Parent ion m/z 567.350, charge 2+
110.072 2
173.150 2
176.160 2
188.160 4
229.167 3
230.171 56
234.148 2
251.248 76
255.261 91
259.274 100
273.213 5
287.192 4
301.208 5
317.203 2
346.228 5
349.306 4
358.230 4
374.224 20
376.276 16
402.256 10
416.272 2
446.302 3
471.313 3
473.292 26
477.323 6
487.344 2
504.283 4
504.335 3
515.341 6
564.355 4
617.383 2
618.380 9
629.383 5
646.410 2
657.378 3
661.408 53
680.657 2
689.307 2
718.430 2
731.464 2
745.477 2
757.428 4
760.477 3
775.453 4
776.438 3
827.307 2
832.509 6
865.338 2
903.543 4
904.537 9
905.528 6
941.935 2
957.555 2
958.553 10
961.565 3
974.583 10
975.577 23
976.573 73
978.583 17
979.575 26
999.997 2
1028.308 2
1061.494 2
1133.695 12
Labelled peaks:
376.276 → y1+ +K[+229.1629]
477.323 → y2+ +T
564.355 → y3+ +S
661.408 → y4+ +P
760.477 → y5+ +V
287.192 → b1+ +[+229.1629]-G
374.224 → b2+ +S
473.292 → b3+ +V
657.378 → b5+ +PS
346.228 → a2+
629.383 → a5+
1133.695 → parent+
230.171 → intact tag
ID: [+229.1629]-GSVPSTK[+229.1629]
How sure: 0.99
Close rivals: none
Elemental formula: C44[13C]8H90N10[15N]2O15; Theoretical neutral mass: 1132.6858 Da; Order taken from the database: none

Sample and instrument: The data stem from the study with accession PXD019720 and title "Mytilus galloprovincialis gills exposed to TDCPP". The sample under study is from Mytilus galloprovincialis. Sample details: run type: fraction series; material: gills; mixed conditions: control, solvent control (acetone) and TDCPP 10 µg/L at 7 and 28 days; extract: high pH reversed-phase peptide fraction; fraction: fraction 5. Digestion: trypsin. Acquisition instrument: LTQ Orbitrap Elite.